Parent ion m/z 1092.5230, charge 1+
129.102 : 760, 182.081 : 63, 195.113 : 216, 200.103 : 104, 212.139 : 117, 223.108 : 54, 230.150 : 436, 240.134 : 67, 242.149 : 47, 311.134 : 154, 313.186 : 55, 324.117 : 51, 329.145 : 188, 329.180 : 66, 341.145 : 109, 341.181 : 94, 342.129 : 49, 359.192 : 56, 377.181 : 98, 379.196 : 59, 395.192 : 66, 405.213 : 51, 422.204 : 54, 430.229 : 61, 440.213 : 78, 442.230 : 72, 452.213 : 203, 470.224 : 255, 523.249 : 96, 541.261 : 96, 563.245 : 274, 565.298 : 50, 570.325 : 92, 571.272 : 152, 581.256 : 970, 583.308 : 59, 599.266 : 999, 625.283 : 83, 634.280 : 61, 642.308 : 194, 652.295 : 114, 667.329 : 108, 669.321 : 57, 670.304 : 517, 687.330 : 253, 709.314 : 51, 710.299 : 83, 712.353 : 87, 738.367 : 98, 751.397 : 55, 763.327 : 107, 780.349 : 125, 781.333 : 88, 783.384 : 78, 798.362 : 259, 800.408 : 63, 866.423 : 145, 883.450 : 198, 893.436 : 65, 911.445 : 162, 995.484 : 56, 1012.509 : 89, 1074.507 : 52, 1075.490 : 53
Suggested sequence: [Gln->pyro-Glu]-QETKEAQLY
Probability: 0.99
Molecular formula: C48H73N11O18
Error: +2.0 ppm
Intensity explained: 62%
Bonds covered: 6 of 8
From protein: Nuclear autoantigenic sperm protein (NASP, P49321)
Location: 532-540
Species: Homo sapiens
Order not fixed by the main ion series: Q1-T3
What each peak is:
129.102 : 760 <?>, 182.081 : 63 <y1>, 195.113 : 216 <?>, 200.103 : 104 <internal AQ>, 212.139 : 117 <internal TK-18>, 223.108 : 54 <?>, 230.150 : 436 <internal TK>, 240.134 : 67 <?>, 242.149 : 47 <internal QL>, 311.134 : 154 <internal EAQ-18>, 313.186 : 55 <internal AQL>, 324.117 : 51 <?>, 329.145 : 188 <internal EAQ>, 329.180 : 66 <internal KEA>, 341.145 : 109 <?>, 341.181 : 94 <internal ETK-18>, 342.129 : 49 <b3>, 359.192 : 56 <internal ETK>, 377.181 : 98 <?>, 379.196 : 59 <?>, 395.192 : 66 <?>, 405.213 : 51 <y3-18>, 422.204 : 54 <?>, 430.229 : 61 <internal TKEA>, 440.213 : 78 <?>, 442.230 : 72 <a4>, 452.213 : 203 <b4-18>, 470.224 : 255 <b4>, 523.249 : 96 <?>, 541.261 : 96 <?>, 563.245 : 274 <?>, 565.298 : 50 <?>, 570.325 : 92 <?>, 571.272 : 152 <a5>, 581.256 : 970 <b5-18>, 583.308 : 59 <?>, 599.266 : 999 <b5>, 625.283 : 83 <?>, 634.280 : 61 <?>, 642.308 : 194 <a6>, 652.295 : 114 <b6-18>, 667.329 : 108 <?>, 669.321 : 57 <?>, 670.304 : 517 <b6>, 687.330 : 253 <?>, 709.314 : 51 <?>, 710.299 : 83 <?>, 712.353 : 87 <?>, 738.367 : 98 <?>, 751.397 : 55 <y6>, 763.327 : 107 <?>, 780.349 : 125 <b7-18>, 781.333 : 88 <b7-17>, 783.384 : 78 <?>, 798.362 : 259 <b7>, 800.408 : 63 <?>, 866.423 : 145 <?>, 883.450 : 198 <a8>, 893.436 : 65 <b8-18>, 911.445 : 162 <b8>, 995.484 : 56 <?>, 1012.509 : 89 <?>, 1074.507 : 52 <precursor-18>, 1075.490 : 53 <precursor-17>

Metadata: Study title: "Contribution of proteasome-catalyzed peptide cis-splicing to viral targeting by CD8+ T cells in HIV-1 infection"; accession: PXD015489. Sample source (organism): Homo sapiens. Experimental condition: strain: C8166; material: T cell line cells; treatment: uninfected; extract: HLA class I-bound peptides (W6/32 immunoprecipitation). The samples were not digested with a protease. The mass spectrometer was Orbitrap Fusion Lumos.